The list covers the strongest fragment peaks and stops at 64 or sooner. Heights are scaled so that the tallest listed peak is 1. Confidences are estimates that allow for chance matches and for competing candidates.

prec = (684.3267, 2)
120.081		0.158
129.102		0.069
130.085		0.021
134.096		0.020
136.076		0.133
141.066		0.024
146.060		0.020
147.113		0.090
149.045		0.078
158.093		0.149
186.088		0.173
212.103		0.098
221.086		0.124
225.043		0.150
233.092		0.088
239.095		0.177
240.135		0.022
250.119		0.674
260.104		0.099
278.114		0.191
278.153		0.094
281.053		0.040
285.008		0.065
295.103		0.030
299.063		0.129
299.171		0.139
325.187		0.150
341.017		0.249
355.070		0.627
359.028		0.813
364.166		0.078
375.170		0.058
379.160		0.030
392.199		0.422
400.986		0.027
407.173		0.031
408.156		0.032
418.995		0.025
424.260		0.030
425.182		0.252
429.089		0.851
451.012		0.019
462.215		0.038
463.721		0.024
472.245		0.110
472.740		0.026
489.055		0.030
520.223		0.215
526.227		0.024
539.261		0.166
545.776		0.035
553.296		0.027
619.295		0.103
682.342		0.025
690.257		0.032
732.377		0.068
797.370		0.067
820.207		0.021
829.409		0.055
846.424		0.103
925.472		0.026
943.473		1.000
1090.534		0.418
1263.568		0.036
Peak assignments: y1 at 147.113; y4 at 520.223; y5 at 619.295; y6 at 732.377; y7 at 846.424; y8 at 943.473; y8++ at 472.245; y9 at 1090.534; y9++ at 545.776; b2 at 278.114; b3 at 425.182; y1-H2O at 129.102; y1-NH3 at 130.085; y8-H2O at 925.472; y8-NH3++ at 463.721; b2-H2O at 260.104; b3-H2O at 407.173; b3-NH3 at 408.156; a2 at 250.119; internal PN at 212.103; internal PNL at 325.187; internal PNLVE at 553.296; internal PNLVEE at 682.342; imm(F) at 120.081; imm(Y) at 136.076
Call: NYFPNLVEEDK 0.99
Formula: C62H90N14O21
Theoretical neutral mass: 1366.6405 Da
Error: -1.2 ppm
Backbone bonds with an ion: 7 of 10
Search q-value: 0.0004
Stretches of unproven order: N1-Y2, E8-D10

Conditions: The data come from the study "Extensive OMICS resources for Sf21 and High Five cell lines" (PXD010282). Species in the dataset: Spodoptera frugiperda and Trichoplusia ni. Conditions of this sample: strain: High Five; material: cells; extract: tryptic peptides, high pH reversed-phase prefractionated; method: MaxQuant Andromeda peak list, HCD FTMS. The protease here was trypsin. Processing: isotope clusters collapsed and converted to charge 1; other peaks left as measured.